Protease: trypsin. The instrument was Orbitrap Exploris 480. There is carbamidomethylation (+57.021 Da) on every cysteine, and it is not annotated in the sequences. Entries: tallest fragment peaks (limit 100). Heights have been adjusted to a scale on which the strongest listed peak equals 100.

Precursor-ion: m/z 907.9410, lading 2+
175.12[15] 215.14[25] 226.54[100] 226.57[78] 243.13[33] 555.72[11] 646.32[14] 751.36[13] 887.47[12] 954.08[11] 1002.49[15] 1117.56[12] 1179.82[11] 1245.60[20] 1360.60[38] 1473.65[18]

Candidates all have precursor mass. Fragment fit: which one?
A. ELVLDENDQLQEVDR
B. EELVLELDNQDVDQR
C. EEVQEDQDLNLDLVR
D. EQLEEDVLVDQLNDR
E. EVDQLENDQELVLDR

A.

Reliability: 0.99
Labelled peaks: 175.12 y1, 646.32 y5, 887.47 y7, 1002.49 y8, 1360.60 y11, 1473.65 y12, 243.13 b2, 215.14 a2